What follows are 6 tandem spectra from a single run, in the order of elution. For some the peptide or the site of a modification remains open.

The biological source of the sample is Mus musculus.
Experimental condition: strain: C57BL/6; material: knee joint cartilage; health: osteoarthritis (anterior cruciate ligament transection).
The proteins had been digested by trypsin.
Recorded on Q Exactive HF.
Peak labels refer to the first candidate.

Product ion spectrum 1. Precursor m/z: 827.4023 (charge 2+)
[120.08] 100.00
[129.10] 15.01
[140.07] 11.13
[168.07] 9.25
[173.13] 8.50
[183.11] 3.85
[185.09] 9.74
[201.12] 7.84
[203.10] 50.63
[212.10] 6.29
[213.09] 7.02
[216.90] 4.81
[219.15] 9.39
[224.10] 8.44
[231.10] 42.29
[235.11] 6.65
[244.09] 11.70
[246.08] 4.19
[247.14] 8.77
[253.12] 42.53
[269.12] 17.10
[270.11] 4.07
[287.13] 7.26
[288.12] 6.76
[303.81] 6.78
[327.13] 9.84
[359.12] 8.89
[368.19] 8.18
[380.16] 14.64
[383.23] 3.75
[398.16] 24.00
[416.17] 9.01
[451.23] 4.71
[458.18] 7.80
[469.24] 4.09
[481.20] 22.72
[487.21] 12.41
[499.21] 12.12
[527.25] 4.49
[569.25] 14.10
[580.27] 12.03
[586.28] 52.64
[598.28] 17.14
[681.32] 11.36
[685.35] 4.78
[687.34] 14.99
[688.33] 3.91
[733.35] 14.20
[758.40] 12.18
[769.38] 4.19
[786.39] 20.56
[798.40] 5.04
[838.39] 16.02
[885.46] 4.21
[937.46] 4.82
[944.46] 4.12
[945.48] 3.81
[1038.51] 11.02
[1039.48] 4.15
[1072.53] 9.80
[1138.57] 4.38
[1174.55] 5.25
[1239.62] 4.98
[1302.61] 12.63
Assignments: {"immonium F": 120.08, "internal TV-CO": 173.13, "internal TV-H2O": 183.11, "internal TV": 201.12, "a2": 203.10, "b2-H2O": 213.09, "internal VF-CO": 219.15, "b2": 231.10, "y2-H2O": 235.11, "internal DQ": 244.09, "internal VF": 247.14, "y2": 253.12, "b3-H2O": 270.11, "internal GGAT": 287.13, "b3": 288.12, "b4-H2O": 327.13, "internal DDQ": 359.12, "b5-H2O": 398.16, "b5": 416.17, "y8 2+": 469.24, "internal KDDQ": 487.21, "b6-H2O": 499.21, "b7-H2O": 598.28, "b9-H2O": 798.40, "y7": 838.39, "y8": 937.46, "y9": 1038.51, "b12": 1174.55, "b13": 1302.61}
Peptide candidates:
* TEGGATVTVKDDQVFS - 99%
Modifications: none; Molecular formula: C70H112N18O28; Monoisotopic mass: 1652.7893 Da; Share of listed intensity explained: 57%; From protein: Myosin-4 (Myh4, Q5SX39); Species: Mus musculus

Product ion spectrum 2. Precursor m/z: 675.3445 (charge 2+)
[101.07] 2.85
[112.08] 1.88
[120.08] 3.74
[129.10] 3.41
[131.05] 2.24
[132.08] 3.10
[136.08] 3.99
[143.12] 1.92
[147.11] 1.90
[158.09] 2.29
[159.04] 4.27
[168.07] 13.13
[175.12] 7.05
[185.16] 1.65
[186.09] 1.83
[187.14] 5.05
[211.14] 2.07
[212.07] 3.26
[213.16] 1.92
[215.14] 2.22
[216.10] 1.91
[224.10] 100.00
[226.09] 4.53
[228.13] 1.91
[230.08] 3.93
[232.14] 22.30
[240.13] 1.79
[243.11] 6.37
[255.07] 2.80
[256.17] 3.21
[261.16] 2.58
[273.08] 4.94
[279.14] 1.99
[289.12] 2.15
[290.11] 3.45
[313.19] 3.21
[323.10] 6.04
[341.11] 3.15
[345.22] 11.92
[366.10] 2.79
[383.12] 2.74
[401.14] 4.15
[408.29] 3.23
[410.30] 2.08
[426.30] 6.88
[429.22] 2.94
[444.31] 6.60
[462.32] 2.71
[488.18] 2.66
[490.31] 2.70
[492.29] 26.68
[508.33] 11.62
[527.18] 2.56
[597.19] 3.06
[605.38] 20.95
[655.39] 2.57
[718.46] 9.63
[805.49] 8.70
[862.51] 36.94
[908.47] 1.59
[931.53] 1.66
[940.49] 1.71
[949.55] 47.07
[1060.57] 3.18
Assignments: {"immonium Q": 101.07, "immonium F": 120.08, "a1": 131.05, "y1-NH3": 158.09, "b1": 159.04, "y1": 175.12, "internal QS": 216.10, "y2": 232.14, "internal NQ": 243.11, "b2-H2O": 255.07, "internal LF": 261.16, "b2": 273.08, "y3": 345.22, "b3": 401.14, "b4": 488.18, "y4": 492.29, "b5-H2O": 527.18, "y5": 605.38, "y6": 718.46, "y7": 805.49, "y8": 862.51, "y9-H2O": 931.53, "y9": 949.55, "y10-NH3": 1060.57}
Peptide candidates:
* [Carbamyl]-DNQSGSLLFIGR - 85%
Modifications: carbamylation on the N-terminus; Molecular formula: C57H92N18O20; Monoisotopic mass: 1348.6735 Da; Share of listed intensity explained: 50%; From protein: Serpin H1 (Serpinh1, P19324); Species: Mus musculus

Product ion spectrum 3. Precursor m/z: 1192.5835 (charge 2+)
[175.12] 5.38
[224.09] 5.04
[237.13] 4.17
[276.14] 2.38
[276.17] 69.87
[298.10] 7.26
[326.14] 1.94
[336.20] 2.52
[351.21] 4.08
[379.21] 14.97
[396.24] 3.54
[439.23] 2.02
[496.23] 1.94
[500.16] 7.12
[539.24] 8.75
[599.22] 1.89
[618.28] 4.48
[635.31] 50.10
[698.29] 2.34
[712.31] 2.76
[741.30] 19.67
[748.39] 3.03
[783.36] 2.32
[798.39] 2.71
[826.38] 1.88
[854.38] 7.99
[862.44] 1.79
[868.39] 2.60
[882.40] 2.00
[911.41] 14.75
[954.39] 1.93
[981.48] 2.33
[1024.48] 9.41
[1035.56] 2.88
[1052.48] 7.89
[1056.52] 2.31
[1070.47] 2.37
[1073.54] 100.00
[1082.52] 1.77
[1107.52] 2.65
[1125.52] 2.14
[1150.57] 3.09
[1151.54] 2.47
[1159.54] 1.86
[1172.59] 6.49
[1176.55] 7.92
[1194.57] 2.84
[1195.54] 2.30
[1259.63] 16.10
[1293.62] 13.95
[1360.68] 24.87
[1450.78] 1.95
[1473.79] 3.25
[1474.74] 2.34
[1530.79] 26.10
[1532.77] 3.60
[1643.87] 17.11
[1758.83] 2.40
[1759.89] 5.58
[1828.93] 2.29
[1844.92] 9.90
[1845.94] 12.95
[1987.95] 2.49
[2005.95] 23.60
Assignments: {"y1": 175.12, "internal VH": 237.13, "y2": 276.17, "internal HC[Carbamidomethyl]": 298.10, "internal PNN": 326.14, "a3": 351.21, "b3": 379.21, "internal PNNI": 439.23, "internal HC[Carbamidomethyl]SD": 500.16, "b4": 539.24, "y5-NH3": 618.28, "y5": 635.31, "b6": 741.30, "y6": 748.39, "b7": 854.38, "y7": 862.44, "b8": 911.41, "b9": 1024.48, "y9-NH3": 1056.52, "y9": 1073.54, "b10-H2O": 1107.52, "b10": 1125.52, "y10": 1172.59, "b11-H2O": 1194.57, "y11": 1259.63, "b12-H2O": 1293.62, "y12": 1360.68, "y13": 1473.79, "y14": 1530.79, "y15": 1643.87, "b17-H2O": 1828.93, "y17": 1845.94, "y18-H2O": 1987.95, "y18": 2005.95}
Peptide candidates:
* [Carbamyl]-VVHC[Carbamidomethyl]SDLGLTSVPNNIPFDTR - 90%
Modifications: carbamylation on the N-terminus and carbamidomethylation on C4; Molecular formula: C102H162N30O34S; Monoisotopic mass: 2383.1590 Da; Share of listed intensity explained: 84%; From protein: Asporin (Aspn, Q99MQ4); Species: Mus musculus

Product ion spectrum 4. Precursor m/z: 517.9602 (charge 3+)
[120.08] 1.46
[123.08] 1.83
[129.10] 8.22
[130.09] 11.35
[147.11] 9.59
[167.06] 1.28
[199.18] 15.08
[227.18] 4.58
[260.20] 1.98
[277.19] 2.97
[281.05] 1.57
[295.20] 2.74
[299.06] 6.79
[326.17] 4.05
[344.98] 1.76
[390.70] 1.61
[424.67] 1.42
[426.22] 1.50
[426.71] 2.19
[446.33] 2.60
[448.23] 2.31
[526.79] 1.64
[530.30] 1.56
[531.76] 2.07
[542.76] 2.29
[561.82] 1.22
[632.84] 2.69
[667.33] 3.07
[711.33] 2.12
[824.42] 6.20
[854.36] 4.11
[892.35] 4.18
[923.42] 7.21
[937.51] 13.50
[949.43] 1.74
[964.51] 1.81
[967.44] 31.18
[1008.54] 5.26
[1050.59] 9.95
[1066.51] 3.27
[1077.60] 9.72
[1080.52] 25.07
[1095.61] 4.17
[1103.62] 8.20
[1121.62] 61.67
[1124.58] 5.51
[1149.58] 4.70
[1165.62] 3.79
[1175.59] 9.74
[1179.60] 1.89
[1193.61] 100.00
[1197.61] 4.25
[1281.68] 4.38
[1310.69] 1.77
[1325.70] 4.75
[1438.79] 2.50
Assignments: {"y1-H2O": 129.10, "y1-NH3": 130.09, "y1": 147.11, "y2": 260.20, "internal LDP": 326.17, "b8": 824.42, "b9": 937.51, "a11": 1165.62, "b11-H2O": 1175.59, "b11": 1193.61, "y12": 1310.69}
Peptide candidates:
* KLDPGSPELQQVLK - 25%

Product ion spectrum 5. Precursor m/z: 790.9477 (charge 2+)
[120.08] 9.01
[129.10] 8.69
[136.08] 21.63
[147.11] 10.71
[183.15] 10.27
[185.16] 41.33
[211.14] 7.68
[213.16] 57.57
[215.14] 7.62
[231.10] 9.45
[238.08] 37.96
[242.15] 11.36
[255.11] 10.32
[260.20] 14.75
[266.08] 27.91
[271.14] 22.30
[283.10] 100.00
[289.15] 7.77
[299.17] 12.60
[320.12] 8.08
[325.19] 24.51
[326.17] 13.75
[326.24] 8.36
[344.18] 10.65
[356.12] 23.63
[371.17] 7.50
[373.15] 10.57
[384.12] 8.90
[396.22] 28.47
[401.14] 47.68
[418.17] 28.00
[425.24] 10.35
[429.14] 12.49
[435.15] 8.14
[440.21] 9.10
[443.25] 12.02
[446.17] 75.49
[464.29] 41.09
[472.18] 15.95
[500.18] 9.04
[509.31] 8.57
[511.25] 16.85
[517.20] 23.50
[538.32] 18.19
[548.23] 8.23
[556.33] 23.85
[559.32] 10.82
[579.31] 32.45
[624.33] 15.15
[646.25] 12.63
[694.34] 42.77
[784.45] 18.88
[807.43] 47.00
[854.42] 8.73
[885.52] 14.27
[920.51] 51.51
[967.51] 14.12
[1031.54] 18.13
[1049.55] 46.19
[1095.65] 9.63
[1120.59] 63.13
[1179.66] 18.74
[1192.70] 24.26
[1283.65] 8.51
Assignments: {"a2": 185.16, "b2": 213.16, "y3-H2O": 271.14, "y3": 289.15, "b3": 326.24, "b5-H2O": 538.32, "b5": 556.33, "b7": 784.45, "b11": 1179.66}
Peptide candidates:
* VIITEIDPINALQAA - 90%
Modifications: none; Molecular formula: C71H121N17O23; Monoisotopic mass: 1579.8821 Da; Share of listed intensity explained: 16%

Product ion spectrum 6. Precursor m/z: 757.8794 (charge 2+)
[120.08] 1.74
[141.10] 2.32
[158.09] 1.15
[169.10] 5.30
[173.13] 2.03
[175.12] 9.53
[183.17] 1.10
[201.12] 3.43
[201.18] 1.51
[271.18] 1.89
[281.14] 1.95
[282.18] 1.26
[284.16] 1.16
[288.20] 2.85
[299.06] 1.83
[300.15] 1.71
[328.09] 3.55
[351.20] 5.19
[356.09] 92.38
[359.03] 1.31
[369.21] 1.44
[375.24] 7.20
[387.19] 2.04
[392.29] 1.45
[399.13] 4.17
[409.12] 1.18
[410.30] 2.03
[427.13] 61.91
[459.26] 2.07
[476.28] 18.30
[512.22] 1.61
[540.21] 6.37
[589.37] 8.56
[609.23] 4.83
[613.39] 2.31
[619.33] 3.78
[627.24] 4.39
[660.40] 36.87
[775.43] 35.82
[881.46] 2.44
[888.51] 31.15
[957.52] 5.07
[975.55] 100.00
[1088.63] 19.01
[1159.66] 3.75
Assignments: {"internal PA-CO": 141.10, "y1-NH3": 158.09, "internal PA": 169.10, "internal LS-CO": 173.13, "y1": 175.12, "internal LS": 201.12, "y2-NH3": 271.18, "internal PAL": 282.18, "y2": 288.20, "internal LDA": 300.15, "a3": 328.09, "b3": 356.09, "internal PALS": 369.21, "y3": 375.24, "internal SLDA": 387.19, "a4": 399.13, "b4-H2O": 409.12, "b4": 427.13, "y4-NH3": 459.26, "y4": 476.28, "a5": 512.22, "b5": 540.21, "y5": 589.37, "b6-H2O": 609.23, "b6": 627.24, "y6": 660.40, "y7": 775.43, "y8": 888.51, "y9": 975.55, "y10": 1088.63}
Peptide candidates:
* C[Pyro-carbamidomethyl]DPALSLDAITSLR - 70%